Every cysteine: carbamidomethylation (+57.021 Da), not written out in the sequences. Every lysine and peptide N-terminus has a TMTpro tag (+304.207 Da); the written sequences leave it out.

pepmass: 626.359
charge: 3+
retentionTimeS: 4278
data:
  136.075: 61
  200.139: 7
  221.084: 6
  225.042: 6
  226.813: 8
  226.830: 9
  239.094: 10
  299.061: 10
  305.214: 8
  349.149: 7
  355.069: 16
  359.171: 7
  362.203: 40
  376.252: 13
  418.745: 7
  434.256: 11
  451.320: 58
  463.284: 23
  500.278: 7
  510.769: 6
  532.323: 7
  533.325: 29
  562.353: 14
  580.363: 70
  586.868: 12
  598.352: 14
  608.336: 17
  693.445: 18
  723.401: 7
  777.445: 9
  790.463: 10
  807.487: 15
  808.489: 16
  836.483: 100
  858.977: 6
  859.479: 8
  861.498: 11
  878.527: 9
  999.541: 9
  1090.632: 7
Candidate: ASYPLYANLEK
Estimated confidence: 99%
Elemental formula: C75[13C]14H139N15[15N]4O24; Theoretical neutral mass: 1876.0591 Da; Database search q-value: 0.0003; Neutral mass: 1876.055 Da; Order taken from the database: Y3-P4
Fragment annotation:
136.08: immonium Y
305.21: tag ion
349.15: internal YAN
376.25: b1
451.32: y1
463.28: b2
562.35: y2-H2O
580.36: y2
598.35: a3
608.34: b3-H2O
693.45: y3
723.40: b4
790.46: y4-NH3
807.49: y4
808.49: a5
836.48: b5
861.50: y5-NH3
878.53: y5
999.54: b6

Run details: The digest was prepared with trypsin. The measurements were made on Orbitrap Fusion Lumos.